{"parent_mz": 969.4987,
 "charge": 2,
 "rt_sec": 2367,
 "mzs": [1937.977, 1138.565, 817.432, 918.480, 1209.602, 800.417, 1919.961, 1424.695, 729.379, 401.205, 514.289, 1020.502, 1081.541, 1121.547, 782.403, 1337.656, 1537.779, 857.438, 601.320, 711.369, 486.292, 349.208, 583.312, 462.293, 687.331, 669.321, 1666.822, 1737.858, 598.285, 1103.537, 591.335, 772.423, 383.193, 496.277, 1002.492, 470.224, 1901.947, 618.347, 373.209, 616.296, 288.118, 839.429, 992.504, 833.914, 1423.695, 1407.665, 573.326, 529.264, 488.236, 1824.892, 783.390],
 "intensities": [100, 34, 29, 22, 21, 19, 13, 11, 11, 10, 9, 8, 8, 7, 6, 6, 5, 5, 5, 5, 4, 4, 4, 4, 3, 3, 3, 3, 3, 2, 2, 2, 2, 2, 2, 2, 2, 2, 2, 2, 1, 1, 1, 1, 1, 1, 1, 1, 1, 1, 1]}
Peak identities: 349.208 y3, 462.293 y4, 591.335 y5, 817.432 y7, 918.480 y8, 1081.541 y9, 1138.565 y10, 1209.602 y11, 1337.656 y12, 1424.695 y13, 1537.779 y14, 1666.822 y15, 833.914 y15++, 1737.858 y16, 1824.892 y17, 401.205 b4, 514.289 b5, 601.320 b6, 729.379 b7, 800.417 b8, 857.438 b9, 1020.502 b10, 1121.547 b11, 573.326 y5-H2O, 1407.665 y13-NH3, 383.193 b4-H2O, 496.277 b5-H2O, 583.312 b6-H2O, 711.369 b7-H2O, 782.403 b8-H2O, 783.390 b8-NH3, 839.429 b9-H2O, 1002.492 b10-H2O, 1103.537 b11-H2O, 373.209 a4, 486.292 a5, 772.423 a8, 992.504 a10, 1937.977 precursor, 288.118 int SAE
Putative peptide: LSAELSQAGYTPEELTTK (prob. 99%)
Modifications: none | Elemental formula: C84H136N20O32 | Calculated monoisotopic mass: 1936.9630 Da | Bonds covered: 14 of 17 | Taxon: Chryseobacterium nematophagum | Order taken from the database: P12-E13, T16-K18

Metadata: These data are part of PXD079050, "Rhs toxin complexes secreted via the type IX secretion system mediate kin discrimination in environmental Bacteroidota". Sample origin: Chryseobacterium nematophagum. Experimental condition: material: culture supernatant (secreted proteins); time: overnight culture; extract: TCA precipitation. Digestion protease: trypsin. For these measurements the instrument was timsTOF HT.